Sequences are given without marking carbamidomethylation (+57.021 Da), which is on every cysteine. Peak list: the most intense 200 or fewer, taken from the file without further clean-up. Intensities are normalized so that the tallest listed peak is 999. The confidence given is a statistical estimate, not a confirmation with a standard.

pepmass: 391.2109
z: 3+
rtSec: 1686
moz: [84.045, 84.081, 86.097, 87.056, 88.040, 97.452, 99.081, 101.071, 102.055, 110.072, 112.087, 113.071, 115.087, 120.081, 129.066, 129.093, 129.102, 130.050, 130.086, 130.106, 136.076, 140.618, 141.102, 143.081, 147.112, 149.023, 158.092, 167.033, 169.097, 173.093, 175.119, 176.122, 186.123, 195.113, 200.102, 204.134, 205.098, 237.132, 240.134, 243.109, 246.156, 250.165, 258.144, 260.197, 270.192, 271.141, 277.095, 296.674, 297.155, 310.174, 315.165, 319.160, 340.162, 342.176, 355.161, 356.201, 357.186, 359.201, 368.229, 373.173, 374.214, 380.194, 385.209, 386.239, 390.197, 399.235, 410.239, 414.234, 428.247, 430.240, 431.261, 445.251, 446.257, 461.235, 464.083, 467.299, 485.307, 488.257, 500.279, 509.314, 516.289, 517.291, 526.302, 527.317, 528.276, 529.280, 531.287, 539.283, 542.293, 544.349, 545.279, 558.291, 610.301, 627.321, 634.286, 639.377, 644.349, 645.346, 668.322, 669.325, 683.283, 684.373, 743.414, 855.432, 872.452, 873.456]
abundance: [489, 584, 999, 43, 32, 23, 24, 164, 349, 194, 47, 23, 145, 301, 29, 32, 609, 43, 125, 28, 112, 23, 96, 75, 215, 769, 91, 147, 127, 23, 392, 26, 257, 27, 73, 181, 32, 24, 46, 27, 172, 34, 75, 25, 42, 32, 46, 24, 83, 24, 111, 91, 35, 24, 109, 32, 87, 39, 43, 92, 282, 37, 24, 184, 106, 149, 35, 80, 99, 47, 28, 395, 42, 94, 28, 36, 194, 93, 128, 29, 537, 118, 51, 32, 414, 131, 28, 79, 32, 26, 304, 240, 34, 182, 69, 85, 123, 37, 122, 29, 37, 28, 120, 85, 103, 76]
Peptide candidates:
- RLEEVGNQAR [secure]
Molecular formula: C47H82N18O17
Calculated monoisotopic mass: 1170.6105 Da
Cleavage: one end was not made by the enzyme
Order not fixed by the main ion series: R1-L2
Peak assignments:
175.12 → y1
246.16 → y2
374.21 → y3
488.26 → y4
545.28 → y5
644.35 → y6
270.19 → b2
399.24 → b3
528.28 → b4
684.37 → b6
158.09 → y1-NH3
356.20 → y3-H2O
357.19 → y3-NH3
627.32 → y6-NH3
500.28 → a4
385.21 → precursor-H2O+++
271.14 → int. VGN
84.05 → imm E-H2O
86.10 → imm L/I
87.06 → imm N
101.07 → imm Q
102.06 → imm E
112.09 → imm R-NH3
176.12 → y1 isotope
529.28 → b4 isotope

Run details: The digestion used trypsin. Instrument of acquisition: Q Exactive Plus.